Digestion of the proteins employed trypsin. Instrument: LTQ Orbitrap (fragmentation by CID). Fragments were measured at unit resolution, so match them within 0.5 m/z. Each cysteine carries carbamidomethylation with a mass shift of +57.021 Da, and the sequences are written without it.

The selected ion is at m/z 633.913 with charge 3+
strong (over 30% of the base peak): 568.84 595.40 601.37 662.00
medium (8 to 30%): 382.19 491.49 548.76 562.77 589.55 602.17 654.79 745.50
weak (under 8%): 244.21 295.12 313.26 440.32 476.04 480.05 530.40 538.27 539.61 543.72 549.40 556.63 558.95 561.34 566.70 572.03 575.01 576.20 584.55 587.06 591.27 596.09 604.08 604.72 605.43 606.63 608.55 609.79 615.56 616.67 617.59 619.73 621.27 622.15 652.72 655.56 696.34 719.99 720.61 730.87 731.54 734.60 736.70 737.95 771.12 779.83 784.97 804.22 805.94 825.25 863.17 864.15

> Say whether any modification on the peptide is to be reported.
Yes, as follows: phosphorylation on S3 and phosphorylation on S4.

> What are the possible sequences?
* RSS(+79.97)S(+79.97)PEDRYTEQER 0.95

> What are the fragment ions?
| m/z | ion |
|---|---|
| 244.21 | b2 |
| 313.26 | b3-H3PO4 |
| 491.49 | y7++ |
| 548.76 | y8++ |
| 561.34 | y4 |
| 601.37 | p-H3PO4+++ |
| 621.27 | b10-H3PO4++ |
| 662.00 | y10++ |
| 745.50 | y11++ |
| 804.22 | b6 |